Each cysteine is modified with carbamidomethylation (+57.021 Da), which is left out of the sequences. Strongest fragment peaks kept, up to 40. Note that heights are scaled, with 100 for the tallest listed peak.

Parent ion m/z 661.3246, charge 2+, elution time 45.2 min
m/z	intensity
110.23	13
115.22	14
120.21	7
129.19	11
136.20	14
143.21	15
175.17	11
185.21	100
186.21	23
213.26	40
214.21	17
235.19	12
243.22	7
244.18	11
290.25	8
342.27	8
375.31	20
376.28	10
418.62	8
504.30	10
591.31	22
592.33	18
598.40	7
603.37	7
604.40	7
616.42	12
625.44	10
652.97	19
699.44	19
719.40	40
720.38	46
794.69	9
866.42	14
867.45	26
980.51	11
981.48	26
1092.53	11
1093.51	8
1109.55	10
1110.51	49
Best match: VIENFGASEGGNK
Probability: 99%
Modified residues: none
Error: +2.8 ppm
Matched intensity: 46%
Cleavages seen: 7 of 12
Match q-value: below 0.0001
Measured neutral mass: 1320.635 Da
Order not shown by the fragments: V1-I2, G6-A7, G10-K13
Peak annotations:
ion	m/z
y4	375.31
y5	504.30
y6	591.31
y8	719.40
y9	866.42
y10	980.51
y11	1109.55
b2	213.26
b3	342.27
b5	603.37
y1-H2O	129.19
y2-H2O	243.22
y2-NH3	244.18
y11-NH3	1092.53
a2	185.21
imm(F)	120.21
y11-NH3 13C	1093.51

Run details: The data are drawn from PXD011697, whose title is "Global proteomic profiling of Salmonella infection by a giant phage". The sample was prepared from Salmonella phage SPN3US. The peptides result from digestion with trypsin. Note that the instrument was Orbitrap Fusion Lumos. The fragment scans are low resolution (about ±0.5 m/z).